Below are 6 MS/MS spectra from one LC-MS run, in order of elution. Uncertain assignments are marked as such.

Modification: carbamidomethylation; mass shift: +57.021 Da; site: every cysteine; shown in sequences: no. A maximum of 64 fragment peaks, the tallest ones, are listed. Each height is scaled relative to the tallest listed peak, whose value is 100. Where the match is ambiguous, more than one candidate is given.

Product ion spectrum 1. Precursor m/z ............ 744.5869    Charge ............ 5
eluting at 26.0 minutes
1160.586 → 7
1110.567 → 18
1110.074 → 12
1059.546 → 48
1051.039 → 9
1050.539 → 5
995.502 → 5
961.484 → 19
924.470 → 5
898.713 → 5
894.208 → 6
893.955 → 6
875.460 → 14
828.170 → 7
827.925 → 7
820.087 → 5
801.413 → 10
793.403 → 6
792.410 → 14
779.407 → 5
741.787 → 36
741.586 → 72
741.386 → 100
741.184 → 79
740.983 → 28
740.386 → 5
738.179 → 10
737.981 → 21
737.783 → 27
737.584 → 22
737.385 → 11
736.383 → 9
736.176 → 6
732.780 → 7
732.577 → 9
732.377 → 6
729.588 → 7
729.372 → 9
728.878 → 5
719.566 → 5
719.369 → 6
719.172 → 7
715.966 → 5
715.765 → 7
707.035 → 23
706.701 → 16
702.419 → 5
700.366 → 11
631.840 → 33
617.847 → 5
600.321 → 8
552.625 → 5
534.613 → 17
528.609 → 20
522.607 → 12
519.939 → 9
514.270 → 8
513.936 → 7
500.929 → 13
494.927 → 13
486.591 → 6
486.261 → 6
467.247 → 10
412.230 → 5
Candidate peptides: {"GRVAERSQLGAHHTTPVGDGAAGTRGLAAPGSRDHQK": "fairly confident"}
Modified residues: none | Taxon: Homo sapiens | Order taken from the database: G1-H12, P16-V17, G18-D19, G20-A28, P30-D34, H35-K37
Ions assigned:
412.230  y(3)
467.247  b(13)^3+
500.929  b(14)^3+
534.613  b(15)^3+
631.840  b(12)^2+
700.366  b(13)^2+
706.701  y(22)^3+
707.035  y(22)^3+ iso1
740.386  y(23)^3+
740.983  precursor-18^5+
741.184  precursor-17^5+
741.386  precursor-17^5+ iso1
741.586  precursor-17^5+ iso2
741.787  precursor-17^5+ iso3
792.410  b(15)-18^2+
801.413  b(15)^2+
875.460  y(18)^2+
924.470  y(8)
961.484  y(20)^2+
995.502  y(9)
1050.539  y(22)-18^2+
1051.039  y(22)-17^2+
1059.546  y(22)^2+
1110.074  y(23)^2+
1110.567  y(23)^2+ iso1
1160.586  y(24)^2+

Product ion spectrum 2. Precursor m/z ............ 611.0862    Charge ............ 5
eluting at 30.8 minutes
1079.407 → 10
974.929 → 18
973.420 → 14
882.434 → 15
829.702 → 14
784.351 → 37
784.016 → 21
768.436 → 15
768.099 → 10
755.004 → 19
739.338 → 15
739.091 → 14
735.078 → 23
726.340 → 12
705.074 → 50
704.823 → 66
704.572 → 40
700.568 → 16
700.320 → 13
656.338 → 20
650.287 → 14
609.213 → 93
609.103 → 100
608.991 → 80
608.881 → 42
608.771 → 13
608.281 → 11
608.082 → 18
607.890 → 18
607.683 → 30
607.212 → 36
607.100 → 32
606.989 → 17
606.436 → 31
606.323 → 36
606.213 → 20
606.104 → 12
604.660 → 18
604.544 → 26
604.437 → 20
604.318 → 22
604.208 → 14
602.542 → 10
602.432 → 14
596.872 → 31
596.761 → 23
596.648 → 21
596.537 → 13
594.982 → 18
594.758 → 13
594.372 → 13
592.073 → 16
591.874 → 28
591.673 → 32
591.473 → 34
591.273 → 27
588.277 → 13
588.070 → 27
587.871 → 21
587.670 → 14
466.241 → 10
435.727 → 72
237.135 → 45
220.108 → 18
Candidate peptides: {"VHSLQHSGEKPFRCENCDERFQYK": "tentative", "VHSLQHSGEKPFRCENCN[+0.9840]ERFQYK": "doubtful"}
More than one sequence is compatible with the scan.
Ions assigned for the leading candidate:
237.135  b(2)
435.727  y(6)^2+
591.273  y(23)^5+
591.473  y(23)^5+ iso1
591.673  y(23)^5+ iso2
591.874  y(23)^5+ iso3
607.683  precursor-17^5+
650.287  y(14)^3+
755.004  y(17)^3+
784.016  y(18)^3+
784.351  y(18)^3+ iso1
829.702  y(19)^3+
974.929  y(14)^2+

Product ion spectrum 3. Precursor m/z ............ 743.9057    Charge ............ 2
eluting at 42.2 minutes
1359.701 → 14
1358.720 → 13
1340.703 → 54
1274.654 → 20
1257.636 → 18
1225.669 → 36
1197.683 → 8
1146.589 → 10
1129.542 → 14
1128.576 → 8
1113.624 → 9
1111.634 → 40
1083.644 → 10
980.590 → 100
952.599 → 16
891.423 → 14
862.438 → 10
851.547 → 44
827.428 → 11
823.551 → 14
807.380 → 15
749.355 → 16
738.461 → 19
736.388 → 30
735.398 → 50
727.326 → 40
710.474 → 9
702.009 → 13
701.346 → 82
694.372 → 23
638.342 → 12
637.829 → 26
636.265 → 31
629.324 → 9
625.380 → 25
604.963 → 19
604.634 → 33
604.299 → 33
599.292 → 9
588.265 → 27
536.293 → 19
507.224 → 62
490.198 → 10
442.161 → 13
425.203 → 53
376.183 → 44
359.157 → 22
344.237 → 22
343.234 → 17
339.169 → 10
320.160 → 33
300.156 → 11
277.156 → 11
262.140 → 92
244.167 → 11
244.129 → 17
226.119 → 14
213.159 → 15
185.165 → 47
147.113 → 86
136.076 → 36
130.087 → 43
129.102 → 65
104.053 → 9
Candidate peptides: {"VLQQRILEMNDK": "confident"}
Modified residues: none | Taxon: Homo sapiens | Order taken from the database: Q4-R5
Ions assigned:
104.053  Imm-M
129.102  y(1)-18
130.087  y(1)-17
147.113  y(1)
185.165  a(2)
213.159  b(2)
244.129  y(2)-18
262.140  y(2)
359.157  y(3)-17
376.183  y(3)
490.198  y(4)-17
507.224  y(4)
625.380  b(5)
629.324  y(10)-17^2+
636.265  y(5)
637.829  y(10)^2+
694.372  y(11)^2+
735.398  precursor-17^2+
738.461  b(6)
749.355  y(6)
823.551  a(7)
851.547  b(7)
862.438  y(7)
952.599  a(8)
980.590  b(8)
1111.634  b(9)
1128.576  y(9)-18
1146.589  y(9)
1197.683  a(10)
1225.669  b(10)
1257.636  y(10)-17
1274.654  y(10)
1340.703  b(11)

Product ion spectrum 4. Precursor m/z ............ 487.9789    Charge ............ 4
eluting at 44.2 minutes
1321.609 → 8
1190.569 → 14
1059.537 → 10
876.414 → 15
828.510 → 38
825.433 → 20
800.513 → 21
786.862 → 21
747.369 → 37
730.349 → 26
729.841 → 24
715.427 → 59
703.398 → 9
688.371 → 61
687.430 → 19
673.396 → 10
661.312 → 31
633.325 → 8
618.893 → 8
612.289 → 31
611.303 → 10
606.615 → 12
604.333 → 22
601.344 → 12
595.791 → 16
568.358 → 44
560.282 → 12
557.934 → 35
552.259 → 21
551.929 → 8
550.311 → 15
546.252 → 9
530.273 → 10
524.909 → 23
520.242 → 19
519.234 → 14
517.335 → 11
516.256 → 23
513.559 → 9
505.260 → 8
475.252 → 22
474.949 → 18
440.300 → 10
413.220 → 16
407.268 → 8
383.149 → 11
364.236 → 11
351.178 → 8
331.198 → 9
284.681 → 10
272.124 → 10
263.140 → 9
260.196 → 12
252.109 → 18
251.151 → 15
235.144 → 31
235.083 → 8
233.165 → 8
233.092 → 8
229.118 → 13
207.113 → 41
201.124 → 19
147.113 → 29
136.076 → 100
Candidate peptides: {"[+43.0058]-AYVNHMMSFHSNRPSK": "confident"}
Modified residues: carbamylation on the N-terminus | Taxon: Homo sapiens | Order taken from the database: S8-F9, N12-R13, P14-S15
Ions assigned:
136.076  Imm-Y
147.113  y(1)
235.144  internal YV-28
252.109  internal NH
263.140  internal YV
331.198  y(3)
351.178  internal VNH
383.149  internal NHM
413.220  y(7)^2+
524.909  y(13)^3+
530.273  y(9)^2+
557.934  y(14)^3+
595.791  y(10)^2+
601.344  y(5)
612.289  y(15)^3+
661.312  y(11)^2+
688.371  y(6)
729.841  y(12)^2+
730.349  y(12)^2+ iso1
786.862  y(13)^2+
825.433  y(7)
1059.537  y(9)
1190.569  y(10)
1321.609  y(11)

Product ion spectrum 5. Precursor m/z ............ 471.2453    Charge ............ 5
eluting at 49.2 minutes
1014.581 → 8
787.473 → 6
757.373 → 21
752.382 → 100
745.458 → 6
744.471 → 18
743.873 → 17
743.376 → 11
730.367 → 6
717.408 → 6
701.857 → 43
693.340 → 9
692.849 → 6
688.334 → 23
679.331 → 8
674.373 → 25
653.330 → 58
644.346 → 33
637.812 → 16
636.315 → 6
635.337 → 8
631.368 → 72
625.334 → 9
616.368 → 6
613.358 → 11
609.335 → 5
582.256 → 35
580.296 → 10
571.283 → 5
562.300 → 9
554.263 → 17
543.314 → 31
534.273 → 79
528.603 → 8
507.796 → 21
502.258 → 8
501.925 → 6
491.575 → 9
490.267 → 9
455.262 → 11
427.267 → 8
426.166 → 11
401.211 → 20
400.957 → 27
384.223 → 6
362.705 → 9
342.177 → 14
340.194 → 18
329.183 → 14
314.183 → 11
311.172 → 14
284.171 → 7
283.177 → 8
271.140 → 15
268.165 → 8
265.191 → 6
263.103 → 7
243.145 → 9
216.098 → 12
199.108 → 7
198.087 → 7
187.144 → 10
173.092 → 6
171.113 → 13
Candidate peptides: {"VKFDYVPTDTTPRDRWVEK": "fairly confident"}
Modified residues: none | Taxon: Homo sapiens | Order taken from the database: V1-D4, T10-D14, R15-K19
Ions assigned:
426.166  internal FDY
490.267  b(4)
501.925  y(12)^3+
502.258  y(12)^3+ iso1
534.273  y(13)^3+
554.263  internal KFDY
625.334  a(5)
635.337  y(10)-18^2+
644.346  y(10)^2+
653.330  b(5)
692.849  y(11)-18^2+
693.340  y(11)-17^2+
701.857  y(11)^2+
717.408  y(5)
743.376  y(12)-18^2+
743.873  y(12)-17^2+
752.382  y(12)^2+

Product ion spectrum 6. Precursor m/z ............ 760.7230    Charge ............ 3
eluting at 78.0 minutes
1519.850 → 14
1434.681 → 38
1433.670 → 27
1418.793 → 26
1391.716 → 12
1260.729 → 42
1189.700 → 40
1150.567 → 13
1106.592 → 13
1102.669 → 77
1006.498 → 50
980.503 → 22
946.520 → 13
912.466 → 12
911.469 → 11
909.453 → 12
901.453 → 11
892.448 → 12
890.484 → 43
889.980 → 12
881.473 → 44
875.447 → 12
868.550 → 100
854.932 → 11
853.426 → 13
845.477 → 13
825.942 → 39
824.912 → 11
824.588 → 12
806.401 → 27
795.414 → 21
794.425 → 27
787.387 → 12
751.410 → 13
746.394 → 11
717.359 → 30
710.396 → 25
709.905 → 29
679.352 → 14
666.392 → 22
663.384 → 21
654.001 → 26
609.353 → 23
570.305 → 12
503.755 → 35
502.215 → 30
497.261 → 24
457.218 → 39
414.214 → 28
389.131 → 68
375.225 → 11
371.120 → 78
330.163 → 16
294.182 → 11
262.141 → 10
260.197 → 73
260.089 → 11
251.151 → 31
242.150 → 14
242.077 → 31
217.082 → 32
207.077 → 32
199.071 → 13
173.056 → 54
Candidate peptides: {"[+43.0058]-ESELQMTSAASPHPGLLLDLK": "confident"}
Modified residues: carbamylation on the N-terminus | Taxon: Homo sapiens | Order taken from the database: P12-H13, P14-L18, L20-K21
Ions assigned:
173.056  b(1)
199.071  internal SE-18
217.082  internal SE
242.077  b(2)-18
242.150  internal LQ
260.089  b(2)
260.197  y(2)
371.120  b(3)-18
375.225  y(3)
389.131  b(3)
502.215  b(4)
666.392  y(13)^2+
709.905  y(14)^2+
825.942  y(16)^2+
868.550  y(8)
881.473  y(17)-17^2+
889.980  y(17)^2+
946.520  y(18)^2+
1102.669  y(10)
1189.700  y(11)
1260.729  y(12)
1418.793  y(14)
1519.850  y(15)

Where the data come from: The analysed material came from Homo sapiens. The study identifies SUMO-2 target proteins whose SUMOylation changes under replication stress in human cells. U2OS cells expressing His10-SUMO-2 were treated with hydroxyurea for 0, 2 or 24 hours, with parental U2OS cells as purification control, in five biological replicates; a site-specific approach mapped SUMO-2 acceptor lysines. Enzymatic digestion was performed using trypsin. Spectra were acquired by HCD fragmentation.